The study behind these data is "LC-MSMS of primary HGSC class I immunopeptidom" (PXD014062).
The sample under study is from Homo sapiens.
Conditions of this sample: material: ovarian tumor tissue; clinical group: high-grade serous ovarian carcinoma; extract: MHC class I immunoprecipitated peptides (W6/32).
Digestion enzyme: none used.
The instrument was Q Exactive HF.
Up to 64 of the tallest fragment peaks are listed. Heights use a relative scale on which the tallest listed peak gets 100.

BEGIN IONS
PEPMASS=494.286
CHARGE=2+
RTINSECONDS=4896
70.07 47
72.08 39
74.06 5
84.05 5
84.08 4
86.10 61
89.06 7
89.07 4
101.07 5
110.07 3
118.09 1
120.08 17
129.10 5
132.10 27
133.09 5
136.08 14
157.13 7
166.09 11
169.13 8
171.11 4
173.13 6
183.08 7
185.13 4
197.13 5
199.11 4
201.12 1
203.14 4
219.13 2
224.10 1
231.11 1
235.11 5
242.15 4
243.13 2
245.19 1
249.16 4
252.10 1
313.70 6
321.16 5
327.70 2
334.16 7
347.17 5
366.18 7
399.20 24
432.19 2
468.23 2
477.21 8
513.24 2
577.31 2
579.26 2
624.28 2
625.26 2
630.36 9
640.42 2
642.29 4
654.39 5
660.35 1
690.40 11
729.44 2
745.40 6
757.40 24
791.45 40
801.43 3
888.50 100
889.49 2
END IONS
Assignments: P immonium at 70.07; V immonium at 72.08; T immonium at 74.06; L/I immonium at 86.10; y1 at 132.10; a2 at 169.13; internal PT-CO at 171.11; b2 at 197.13; internal PT at 199.11; y2 at 235.11; b6²⁺ at 327.70; y5 at 577.31; b6 at 654.39; y6 at 690.40; y7 at 791.45; y8 at 888.50
Sequence: VPTLRSVCL - 0.99
Modified residues: none
Calculated mass: 986.5583 Da
Matched intensity: 59%
Bonds covered: 7 of 8
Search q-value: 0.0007
Source protein: SWI/SNF-related matrix-associated actin-dependent regulator of chromatin subfamily A member 5 (SMARCA5, O60264)
Order taken from the database: R5-S6